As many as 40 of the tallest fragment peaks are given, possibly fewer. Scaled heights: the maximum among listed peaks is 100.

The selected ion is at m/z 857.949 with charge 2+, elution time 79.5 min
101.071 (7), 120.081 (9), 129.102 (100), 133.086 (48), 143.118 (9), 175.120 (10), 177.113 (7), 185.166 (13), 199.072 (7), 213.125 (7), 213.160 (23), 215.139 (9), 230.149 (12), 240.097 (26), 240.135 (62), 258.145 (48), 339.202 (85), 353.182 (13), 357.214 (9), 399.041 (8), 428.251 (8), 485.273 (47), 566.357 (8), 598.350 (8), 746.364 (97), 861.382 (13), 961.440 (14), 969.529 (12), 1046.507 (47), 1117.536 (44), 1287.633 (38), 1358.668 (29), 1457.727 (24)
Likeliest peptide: (cam)-VTVAGLAGKDPVQC(cam)SR
Confidence in the match: likely
Alternative assignments: none found
Peaks accounted for:
175.120,y1
746.364,y6
861.382,y7
1046.507,y9
1117.536,y10
1287.633,y12
1358.668,y13
1457.727,y14
258.145,b2
357.214,b3
428.251,b4
485.273,b5
598.350,b6
969.529,b10
240.135,b2-H2O
339.202,b3-H2O
129.102,a1
230.149,a2
101.071,imm Q

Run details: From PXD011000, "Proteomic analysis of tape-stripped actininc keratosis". In terms of species, the sample is from Homo sapiens. The sample: material: skin stratum corneum (tape strip); clinical group: actinic keratosis lesion. The digestion used trypsin. The peptide ions were fragmented by HCD; the mass spectrometer was Q Exactive.